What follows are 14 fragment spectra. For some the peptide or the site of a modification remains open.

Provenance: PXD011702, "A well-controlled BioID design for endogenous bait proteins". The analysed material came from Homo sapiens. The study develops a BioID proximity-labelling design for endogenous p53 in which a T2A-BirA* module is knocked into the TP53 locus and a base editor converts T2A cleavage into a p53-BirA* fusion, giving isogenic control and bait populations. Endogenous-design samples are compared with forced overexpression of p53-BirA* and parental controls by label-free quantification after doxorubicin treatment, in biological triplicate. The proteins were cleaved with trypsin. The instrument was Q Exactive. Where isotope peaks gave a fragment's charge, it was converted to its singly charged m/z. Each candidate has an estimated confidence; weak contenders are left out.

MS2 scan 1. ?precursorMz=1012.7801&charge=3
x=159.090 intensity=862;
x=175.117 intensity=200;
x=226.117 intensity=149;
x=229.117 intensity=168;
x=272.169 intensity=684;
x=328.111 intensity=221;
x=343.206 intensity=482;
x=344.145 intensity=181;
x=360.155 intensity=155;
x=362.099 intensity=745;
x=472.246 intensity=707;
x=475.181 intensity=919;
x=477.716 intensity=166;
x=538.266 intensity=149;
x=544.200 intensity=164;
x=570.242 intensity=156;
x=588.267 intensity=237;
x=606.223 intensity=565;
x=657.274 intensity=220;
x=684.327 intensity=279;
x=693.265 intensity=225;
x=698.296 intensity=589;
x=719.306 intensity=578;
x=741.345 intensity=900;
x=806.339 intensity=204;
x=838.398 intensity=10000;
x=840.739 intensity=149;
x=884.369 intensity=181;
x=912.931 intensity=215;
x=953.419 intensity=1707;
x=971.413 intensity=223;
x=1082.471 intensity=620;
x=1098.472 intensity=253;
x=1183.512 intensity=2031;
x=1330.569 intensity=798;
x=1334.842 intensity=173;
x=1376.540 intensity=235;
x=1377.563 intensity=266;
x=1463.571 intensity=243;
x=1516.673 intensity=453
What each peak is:
- immonium W, 159.09
- y1, 175.12
- internal DL, 229.12
- y2, 272.17
- internal PDD, 328.11
- y3, 343.21
- internal DDL, 344.15
- internal DLM, 360.16
- b3, 362.10
- y4, 472.25
- b4, 475.18
- y5-NH3, 570.24
- b5, 606.22
- y12-NH3^2, 657.27
- y6, 684.33
- internal PDDIEQ, 698.30
- b6, 719.31
- y7, 741.35
- b7, 806.34
- y8, 838.40
- y9, 953.42
- y10, 1082.47
- y11, 1183.51
- y12, 1330.57
ID: MDDLMLSPDDIEQW(+15.99)FTEDPGPDEAPR as its M+1 isotope (good); MDDLMLSP(+15.99)DDIEQWFTEDPGPDEAPR as its M+1 isotope (speculative)

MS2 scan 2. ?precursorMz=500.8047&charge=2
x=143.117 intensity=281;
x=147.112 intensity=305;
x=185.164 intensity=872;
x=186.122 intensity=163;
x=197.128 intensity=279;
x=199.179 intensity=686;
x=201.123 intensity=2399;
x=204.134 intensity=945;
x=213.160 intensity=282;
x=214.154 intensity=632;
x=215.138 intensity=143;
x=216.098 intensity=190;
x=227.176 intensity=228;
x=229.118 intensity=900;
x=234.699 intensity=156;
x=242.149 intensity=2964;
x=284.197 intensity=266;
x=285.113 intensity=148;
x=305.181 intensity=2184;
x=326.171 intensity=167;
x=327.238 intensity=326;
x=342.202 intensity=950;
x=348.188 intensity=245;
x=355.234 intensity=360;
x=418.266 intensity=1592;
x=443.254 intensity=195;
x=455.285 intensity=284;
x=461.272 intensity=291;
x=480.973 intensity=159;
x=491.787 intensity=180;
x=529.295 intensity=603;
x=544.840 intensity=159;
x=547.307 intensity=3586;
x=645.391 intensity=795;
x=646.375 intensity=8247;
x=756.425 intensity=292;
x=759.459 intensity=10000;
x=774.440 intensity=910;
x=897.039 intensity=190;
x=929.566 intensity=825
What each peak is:
- y1, 147.11
- internal LV-CO, 185.16
- y2-H2O, 186.12
- internal LT-H2O, 197.13
- internal IL-CO, 199.18
- internal VE-CO, 201.12
- y2, 204.13
- internal LV, 213.16
- a3, 214.15
- internal LT, 215.14
- internal IL, 227.18
- internal VE, 229.12
- b3, 242.15
- internal GIL, 284.20
- y3, 305.18
- a4, 327.24
- internal LVE, 342.20
- b4, 355.23
- y4, 418.27
- internal ILVE, 455.29
- y5-H2O, 529.30
- y5, 547.31
- y6, 646.38
- y7, 759.46
- y9, 929.57
ID: AGILVELTGK (firm)

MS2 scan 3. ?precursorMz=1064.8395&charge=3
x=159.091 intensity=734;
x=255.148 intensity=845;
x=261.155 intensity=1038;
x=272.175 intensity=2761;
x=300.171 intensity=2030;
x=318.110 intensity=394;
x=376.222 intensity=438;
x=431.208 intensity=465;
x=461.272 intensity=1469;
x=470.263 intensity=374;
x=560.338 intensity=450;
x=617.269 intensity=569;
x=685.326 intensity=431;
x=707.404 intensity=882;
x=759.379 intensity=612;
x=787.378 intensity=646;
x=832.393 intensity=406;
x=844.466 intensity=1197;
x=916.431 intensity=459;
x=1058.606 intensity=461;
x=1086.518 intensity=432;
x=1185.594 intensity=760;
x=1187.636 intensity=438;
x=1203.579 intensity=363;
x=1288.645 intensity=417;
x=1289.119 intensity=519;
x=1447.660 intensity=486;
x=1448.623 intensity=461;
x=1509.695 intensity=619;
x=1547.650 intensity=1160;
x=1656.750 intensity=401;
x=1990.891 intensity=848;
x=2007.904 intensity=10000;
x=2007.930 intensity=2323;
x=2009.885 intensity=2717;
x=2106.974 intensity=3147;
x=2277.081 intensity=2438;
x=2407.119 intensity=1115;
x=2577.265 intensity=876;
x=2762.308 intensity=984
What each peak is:
- immonium W, 159.09
- y2, 261.16
- a2, 272.18
- b2, 300.17
- internal MGE, 318.11
- b3, 431.21
- y4, 461.27
- y5, 560.34
- b5, 617.27
- y6, 707.40
- a7, 759.38
- b7, 787.38
- y7, 844.47
- b8, 916.43
- y9, 1058.61
- b10, 1086.52
- b11, 1185.59
- y10, 1187.64
- y22^2, 1203.58
- y18-NH3, 1990.89
- y18, 2007.90
- y19, 2106.97
- y21, 2277.08
- y26, 2762.31
ID: WLMGEGLEGLVP(+15.99)CT(-18.01)TTCDTETLHFVSINK (tentative)

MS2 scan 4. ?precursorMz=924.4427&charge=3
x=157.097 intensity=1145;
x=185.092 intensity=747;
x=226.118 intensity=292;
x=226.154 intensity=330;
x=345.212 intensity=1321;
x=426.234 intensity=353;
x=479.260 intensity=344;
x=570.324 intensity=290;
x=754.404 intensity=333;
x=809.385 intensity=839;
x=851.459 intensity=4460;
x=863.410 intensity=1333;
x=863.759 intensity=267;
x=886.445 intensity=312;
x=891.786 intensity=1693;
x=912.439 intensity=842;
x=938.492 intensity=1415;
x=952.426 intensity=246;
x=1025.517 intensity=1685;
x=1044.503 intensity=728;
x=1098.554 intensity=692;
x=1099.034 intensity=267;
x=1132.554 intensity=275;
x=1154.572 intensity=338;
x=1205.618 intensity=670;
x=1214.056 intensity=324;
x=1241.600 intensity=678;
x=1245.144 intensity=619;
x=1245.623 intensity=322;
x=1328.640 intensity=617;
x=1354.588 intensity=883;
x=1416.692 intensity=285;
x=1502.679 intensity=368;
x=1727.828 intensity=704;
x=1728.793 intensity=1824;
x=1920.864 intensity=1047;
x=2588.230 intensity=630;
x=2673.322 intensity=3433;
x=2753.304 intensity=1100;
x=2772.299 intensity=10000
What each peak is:
- a2, 157.10
- b2, 185.09
- internal PQ, 226.12
- internal PK, 226.15
- y3, 345.21
- y8^2, 426.23
- b5-H3PO4, 479.26
- y5, 570.32
- y7, 754.40
- b15^2, 809.39
- y8, 851.46
- precursor-H3PO4^3, 891.79
- y18-NH3^2, 912.44
- y9, 938.49
- b18-NH3^2, 952.43
- y10, 1025.52
- b9, 1044.50
- y22-H3PO4^2, 1132.55
- y11, 1154.57
- b23^2, 1214.06
- y12, 1241.60
- y24-H3PO4^2, 1245.14
- y13, 1328.64
- y15, 1502.68
- y17, 1727.83
- b16-H2O, 1728.79
- b18, 1920.86
ID: SPPKS(+79.97)PEKLPQSSSSESSPPSPQPTK (good)

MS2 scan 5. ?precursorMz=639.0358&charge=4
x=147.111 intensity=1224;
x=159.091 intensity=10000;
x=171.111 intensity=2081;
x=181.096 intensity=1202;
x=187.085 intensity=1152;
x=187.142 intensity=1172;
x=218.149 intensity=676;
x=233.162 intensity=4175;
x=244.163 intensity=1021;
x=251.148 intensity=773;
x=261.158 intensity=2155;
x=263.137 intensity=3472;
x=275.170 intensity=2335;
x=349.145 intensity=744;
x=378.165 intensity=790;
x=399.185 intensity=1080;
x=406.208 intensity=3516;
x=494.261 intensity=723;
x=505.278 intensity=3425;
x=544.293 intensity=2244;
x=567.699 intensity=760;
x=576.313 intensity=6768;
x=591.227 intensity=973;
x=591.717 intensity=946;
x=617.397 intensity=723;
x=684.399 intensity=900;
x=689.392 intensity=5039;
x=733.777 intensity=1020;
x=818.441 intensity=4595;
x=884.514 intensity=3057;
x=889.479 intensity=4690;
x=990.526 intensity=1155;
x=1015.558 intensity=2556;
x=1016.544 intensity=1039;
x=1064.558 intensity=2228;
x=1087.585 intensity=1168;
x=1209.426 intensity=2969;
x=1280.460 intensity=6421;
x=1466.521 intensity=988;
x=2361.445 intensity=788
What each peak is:
- y1, 147.11
- immonium W, 159.09
- internal AV, 171.11
- y2, 218.15
- b2, 251.15
- y3, 275.17
- internal PTAE, 399.19
- y4, 406.21
- y5, 505.28
- y11^2, 544.29
- y6, 576.31
- y7, 689.39
- b10^2, 733.78
- y8, 818.44
- y9, 889.48
- y10, 990.53
- y11, 1087.59
- b8, 1209.43
- b9, 1280.46
- b10, 1466.52
ID: HLC(+305.07)GDTNYAWPTAEIAVMGAK (fair)

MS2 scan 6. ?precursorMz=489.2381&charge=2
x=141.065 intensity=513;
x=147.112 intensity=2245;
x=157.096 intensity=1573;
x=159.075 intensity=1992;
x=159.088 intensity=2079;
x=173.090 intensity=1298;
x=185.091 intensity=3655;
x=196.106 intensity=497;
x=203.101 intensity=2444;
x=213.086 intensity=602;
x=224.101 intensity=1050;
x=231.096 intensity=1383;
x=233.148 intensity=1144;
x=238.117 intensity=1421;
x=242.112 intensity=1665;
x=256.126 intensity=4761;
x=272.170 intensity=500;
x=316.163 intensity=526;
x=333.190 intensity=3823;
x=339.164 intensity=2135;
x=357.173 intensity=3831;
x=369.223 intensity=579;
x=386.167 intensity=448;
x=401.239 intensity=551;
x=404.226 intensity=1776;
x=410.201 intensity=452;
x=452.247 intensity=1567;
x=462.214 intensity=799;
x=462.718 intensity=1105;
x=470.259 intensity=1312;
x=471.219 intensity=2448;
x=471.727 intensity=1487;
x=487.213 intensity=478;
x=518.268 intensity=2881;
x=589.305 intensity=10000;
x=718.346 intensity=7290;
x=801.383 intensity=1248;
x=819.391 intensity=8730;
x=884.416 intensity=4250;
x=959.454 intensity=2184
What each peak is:
- b2-H2O, 141.07
- y1, 147.11
- b2, 159.08
- immonium W, 159.09
- internal TT-H2O, 185.09
- internal TT, 203.10
- internal TE-H2O, 213.09
- internal TE, 231.10
- b3-H2O, 242.11
- y2-NH3, 316.16
- y2, 333.19
- internal EANA, 386.17
- y3, 404.23
- y7^2, 410.20
- y4, 518.27
- y5, 589.31
- y6, 718.35
- y7-H2O, 801.38
- y7, 819.39
ID: GTTEANAWK (firm)

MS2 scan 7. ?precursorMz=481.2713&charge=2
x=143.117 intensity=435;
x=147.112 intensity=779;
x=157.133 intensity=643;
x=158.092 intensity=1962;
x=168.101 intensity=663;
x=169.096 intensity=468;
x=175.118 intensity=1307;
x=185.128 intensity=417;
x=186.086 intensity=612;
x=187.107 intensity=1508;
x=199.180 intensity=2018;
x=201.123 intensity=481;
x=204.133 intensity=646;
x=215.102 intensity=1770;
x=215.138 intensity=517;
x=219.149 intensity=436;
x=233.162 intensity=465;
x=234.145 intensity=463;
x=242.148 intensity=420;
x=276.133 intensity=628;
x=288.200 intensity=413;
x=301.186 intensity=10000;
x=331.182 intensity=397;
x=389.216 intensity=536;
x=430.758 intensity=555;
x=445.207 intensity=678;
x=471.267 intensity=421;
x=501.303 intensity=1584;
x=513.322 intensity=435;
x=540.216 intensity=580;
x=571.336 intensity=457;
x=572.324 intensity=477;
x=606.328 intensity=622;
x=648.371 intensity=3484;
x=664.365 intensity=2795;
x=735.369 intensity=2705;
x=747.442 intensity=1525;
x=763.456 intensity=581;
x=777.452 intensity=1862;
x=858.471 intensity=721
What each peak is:
- y1, 147.11
- a2, 187.11
- internal TV, 201.12
- y2, 204.13
- b2, 215.10
- y5-H2O^2, 242.15
- y3, 301.19
- y5, 501.30
- y6, 648.37
- y7, 747.44
ID: VDVFTVPGK (firm)

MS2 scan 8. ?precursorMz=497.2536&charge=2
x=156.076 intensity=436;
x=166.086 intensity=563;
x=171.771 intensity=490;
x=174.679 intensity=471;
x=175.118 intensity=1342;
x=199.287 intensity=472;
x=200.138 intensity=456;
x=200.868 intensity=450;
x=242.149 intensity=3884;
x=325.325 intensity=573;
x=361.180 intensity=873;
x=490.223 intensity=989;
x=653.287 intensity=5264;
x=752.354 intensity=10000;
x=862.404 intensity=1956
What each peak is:
- y1, 175.12
- b2, 242.15
- y3, 361.18
- y4, 490.22
- y5, 653.29
- y6, 752.35
- y7-H2O, 862.40
ID: IQVYEGER (firm)

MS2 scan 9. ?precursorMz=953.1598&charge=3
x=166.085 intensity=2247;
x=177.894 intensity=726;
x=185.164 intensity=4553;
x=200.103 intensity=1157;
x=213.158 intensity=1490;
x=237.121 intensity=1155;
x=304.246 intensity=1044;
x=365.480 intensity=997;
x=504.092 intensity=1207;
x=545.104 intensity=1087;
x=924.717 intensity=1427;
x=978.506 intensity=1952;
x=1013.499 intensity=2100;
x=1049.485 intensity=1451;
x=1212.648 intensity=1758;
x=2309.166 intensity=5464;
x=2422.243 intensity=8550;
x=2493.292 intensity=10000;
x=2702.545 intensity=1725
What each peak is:
- y1, 166.09
- a2, 185.16
- internal AQ, 200.10
- b2, 213.16
- y2, 237.12
- b22, 2309.17
- b23, 2422.24
- b24, 2493.29
ID: VIGTLEEVHMPQNGINHPGITALAQAF (tentative)

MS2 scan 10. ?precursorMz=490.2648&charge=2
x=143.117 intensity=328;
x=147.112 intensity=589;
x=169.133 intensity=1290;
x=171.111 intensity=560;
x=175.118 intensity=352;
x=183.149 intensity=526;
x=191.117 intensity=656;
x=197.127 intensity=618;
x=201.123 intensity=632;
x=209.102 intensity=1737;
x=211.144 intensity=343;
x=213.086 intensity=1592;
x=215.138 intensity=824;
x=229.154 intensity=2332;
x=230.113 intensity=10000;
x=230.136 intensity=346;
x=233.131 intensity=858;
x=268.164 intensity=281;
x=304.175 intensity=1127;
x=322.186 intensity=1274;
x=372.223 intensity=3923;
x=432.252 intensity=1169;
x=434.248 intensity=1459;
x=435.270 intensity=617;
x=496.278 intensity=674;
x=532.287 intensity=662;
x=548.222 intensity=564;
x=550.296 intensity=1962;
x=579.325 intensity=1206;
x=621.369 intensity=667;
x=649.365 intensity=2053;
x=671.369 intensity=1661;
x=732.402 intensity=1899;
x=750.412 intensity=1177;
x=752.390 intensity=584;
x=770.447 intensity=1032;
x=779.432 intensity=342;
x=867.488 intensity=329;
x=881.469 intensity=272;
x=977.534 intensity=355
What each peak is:
- internal VT, 201.12
- b2, 209.10
- y2-NH3, 213.09
- y2, 230.11
- b3-H2O, 304.18
- b3, 322.19
- b4, 435.27
- b5-H2O, 532.29
- b5, 550.30
- a6, 621.37
- b6, 649.37
- b7-H2O, 732.40
- b7, 750.41
ID: HALLDVTPN (firm)

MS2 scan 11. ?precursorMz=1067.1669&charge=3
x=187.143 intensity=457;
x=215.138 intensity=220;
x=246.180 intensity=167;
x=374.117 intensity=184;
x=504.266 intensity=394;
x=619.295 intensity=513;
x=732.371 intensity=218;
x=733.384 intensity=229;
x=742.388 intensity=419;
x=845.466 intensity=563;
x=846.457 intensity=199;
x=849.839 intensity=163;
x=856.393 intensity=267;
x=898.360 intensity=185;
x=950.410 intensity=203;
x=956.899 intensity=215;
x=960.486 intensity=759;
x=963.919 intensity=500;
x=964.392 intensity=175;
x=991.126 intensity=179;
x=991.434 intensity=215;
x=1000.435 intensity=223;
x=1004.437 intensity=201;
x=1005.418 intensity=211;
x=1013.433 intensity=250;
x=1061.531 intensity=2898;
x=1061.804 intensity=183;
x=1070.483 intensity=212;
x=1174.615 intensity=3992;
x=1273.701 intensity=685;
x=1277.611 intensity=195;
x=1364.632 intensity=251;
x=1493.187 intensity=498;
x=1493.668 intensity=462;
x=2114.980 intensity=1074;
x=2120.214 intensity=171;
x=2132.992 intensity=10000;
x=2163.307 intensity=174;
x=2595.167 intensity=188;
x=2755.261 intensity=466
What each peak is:
- a2, 187.14
- b2, 215.14
- y2, 246.18
- internal DEE, 374.12
- y4, 504.27
- y5, 619.30
- y6, 732.37
- y7, 845.47
- y8, 960.49
- b17^2, 963.92
- b18-H2O^2, 1004.44
- b18^2, 1013.43
- y9, 1061.53
- y10, 1174.62
- y11, 1273.70
- y26^2, 1493.19
ID: ITNDCPEHLESID(-18.01)VM(+15.99)CQVLTDLIDEEVK (speculative); ITND(-18.01)CPEHLESIDVM(+15.99)CQVLTDLIDEEVK (speculative); ITNDCPEHLE(-18.01)SIDVM(+15.99)CQVLTDLIDEEVK (speculative); ITNDCPE(-18.01)HLESIDVM(+15.99)CQVLTDLIDEEVK (speculative)

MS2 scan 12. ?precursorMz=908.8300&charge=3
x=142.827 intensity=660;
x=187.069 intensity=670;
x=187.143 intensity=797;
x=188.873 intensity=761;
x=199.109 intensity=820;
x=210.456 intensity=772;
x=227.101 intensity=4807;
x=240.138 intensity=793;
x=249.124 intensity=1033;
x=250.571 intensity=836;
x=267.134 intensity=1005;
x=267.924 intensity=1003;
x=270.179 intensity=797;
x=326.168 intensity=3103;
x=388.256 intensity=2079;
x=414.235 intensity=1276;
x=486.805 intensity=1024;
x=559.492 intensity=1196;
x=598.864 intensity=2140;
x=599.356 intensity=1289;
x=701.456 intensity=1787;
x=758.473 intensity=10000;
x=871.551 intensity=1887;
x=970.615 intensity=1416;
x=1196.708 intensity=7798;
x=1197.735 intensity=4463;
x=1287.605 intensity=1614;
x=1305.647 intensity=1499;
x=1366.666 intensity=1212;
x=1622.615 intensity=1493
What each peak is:
- internal GE, 187.07
- internal PE-CO, 199.11
- internal PE, 227.10
- b3, 270.18
- internal PEV, 326.17
- y4, 388.26
- y12^2, 598.86
- y7, 701.46
- y8, 758.47
- y9, 871.55
- y10, 970.62
- y12, 1196.71
ID: LGVVLYEYLGEEYPEVLGSILGALK (good)

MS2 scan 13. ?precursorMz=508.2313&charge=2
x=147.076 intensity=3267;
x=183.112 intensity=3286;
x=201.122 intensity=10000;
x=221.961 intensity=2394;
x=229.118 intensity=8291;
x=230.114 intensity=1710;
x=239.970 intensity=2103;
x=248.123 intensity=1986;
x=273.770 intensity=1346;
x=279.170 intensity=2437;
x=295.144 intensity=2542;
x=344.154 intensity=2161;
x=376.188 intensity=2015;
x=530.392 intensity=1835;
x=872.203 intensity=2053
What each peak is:
- y1, 147.08
- a2, 201.12
- b2, 229.12
- y2-H2O, 230.11
- y2, 248.12
- internal FF, 295.14
- y3-H2O, 344.15
- b3, 376.19
ID: EVFFMNTQ (good)

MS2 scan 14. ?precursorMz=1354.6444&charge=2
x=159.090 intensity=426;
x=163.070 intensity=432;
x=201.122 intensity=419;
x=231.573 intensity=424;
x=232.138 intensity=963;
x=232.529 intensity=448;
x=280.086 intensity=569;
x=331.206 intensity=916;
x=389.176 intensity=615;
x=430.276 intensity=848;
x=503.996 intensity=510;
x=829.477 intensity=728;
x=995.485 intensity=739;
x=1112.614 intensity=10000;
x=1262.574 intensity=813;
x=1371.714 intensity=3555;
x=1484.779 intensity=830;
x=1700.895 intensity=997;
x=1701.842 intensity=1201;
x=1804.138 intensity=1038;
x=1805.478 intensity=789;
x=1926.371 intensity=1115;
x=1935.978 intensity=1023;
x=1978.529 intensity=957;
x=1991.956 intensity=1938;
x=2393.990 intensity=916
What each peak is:
- immonium W, 159.09
- internal TV, 201.12
- y2, 232.14
- y3, 331.21
- y4, 430.28
- y8, 829.48
- y10, 1112.61
- y12, 1371.71
- y13, 1484.78
- y15, 1700.90
- y18, 1991.96
ID: SGFFDYGSFSEIMQPWAQTVVVGR (good)